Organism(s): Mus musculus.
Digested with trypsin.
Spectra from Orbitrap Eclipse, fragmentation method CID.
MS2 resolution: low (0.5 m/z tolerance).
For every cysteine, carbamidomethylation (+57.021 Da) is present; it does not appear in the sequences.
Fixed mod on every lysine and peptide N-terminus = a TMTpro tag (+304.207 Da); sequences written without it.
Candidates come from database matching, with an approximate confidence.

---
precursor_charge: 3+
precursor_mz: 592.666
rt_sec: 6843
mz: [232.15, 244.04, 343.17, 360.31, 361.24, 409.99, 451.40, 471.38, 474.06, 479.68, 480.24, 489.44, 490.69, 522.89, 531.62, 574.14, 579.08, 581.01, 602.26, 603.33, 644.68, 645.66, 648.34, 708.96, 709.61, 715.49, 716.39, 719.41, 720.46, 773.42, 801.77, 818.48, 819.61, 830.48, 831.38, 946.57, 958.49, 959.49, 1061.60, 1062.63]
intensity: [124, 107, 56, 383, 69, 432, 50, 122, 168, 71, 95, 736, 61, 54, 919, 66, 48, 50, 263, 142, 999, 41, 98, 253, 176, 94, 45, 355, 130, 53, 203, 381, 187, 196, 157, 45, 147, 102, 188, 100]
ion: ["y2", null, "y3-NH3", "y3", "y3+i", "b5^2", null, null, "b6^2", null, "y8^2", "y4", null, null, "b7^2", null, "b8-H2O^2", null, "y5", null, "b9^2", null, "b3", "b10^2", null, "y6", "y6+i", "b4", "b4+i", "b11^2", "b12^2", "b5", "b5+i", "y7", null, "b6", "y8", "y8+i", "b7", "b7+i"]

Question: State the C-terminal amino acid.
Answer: Arginine, written R.

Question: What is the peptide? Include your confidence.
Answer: TLEAVQDLLEQGR
Match probability: 99%

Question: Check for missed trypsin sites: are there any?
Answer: Count: 0.

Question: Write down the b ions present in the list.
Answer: b3, b4, b5, b6, b7, b9, b10, b11 and b12.

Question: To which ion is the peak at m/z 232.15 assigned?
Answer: m/z 232.15 corresponds to y2, i.e. the last 2 residues (GR), charge 1+.